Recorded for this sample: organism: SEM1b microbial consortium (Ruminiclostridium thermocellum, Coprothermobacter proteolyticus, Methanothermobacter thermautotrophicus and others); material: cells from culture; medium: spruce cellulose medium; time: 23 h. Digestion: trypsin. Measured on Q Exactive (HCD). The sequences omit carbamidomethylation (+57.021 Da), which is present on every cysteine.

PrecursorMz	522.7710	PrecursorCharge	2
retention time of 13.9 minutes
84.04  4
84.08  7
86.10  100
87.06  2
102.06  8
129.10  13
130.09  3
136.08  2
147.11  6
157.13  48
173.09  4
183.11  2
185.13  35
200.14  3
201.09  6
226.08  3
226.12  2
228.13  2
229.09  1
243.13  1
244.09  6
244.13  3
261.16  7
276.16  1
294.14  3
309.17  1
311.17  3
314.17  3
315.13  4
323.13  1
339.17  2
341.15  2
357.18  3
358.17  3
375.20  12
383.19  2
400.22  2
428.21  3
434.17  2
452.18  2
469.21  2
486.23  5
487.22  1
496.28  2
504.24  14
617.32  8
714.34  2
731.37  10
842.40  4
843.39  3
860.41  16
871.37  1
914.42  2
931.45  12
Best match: LAENIENNK (0.99)
Modified residues: none; Precursor error: +2.6 ppm; Explained intensity: 93%; Source protein: Rubrerythrin (Cthe_0860, A3DDR5); Location: 144-152; Residues the ladder does not order: none
Assigned peaks: 147.11: y1; 261.16: y2; 375.20: y3; 504.24: y4; 617.32: y5; 309.17: y5^2; 731.37: y6; 860.41: y7; 931.45: y8; 185.13: b2; 314.17: b3; 428.21: b4; 129.10: y1-18; 130.09: y1-17; 244.13: y2-17; 358.17: y3-17; 486.23: y4-18; 487.22: y4-17; 714.34: y6-17; 842.40: y7-18; 843.39: y7-17; 914.42: y8-17; 157.13: a2; 400.22: a4; 173.09: int(AE-28); 200.14: int(NI-28); 201.09: int(AE); 226.08: int(EN-18); 228.13: int(NI); 229.09: int(NN); 243.13: int(IE); 244.09: int(EN); 315.13: int(AEN); 339.17: int(ENI-18); 357.18: int(ENI); 84.04: immonium E-18; 84.08: immonium K-17; 86.10: immonium L/I; 87.06: immonium N; 102.06: immonium E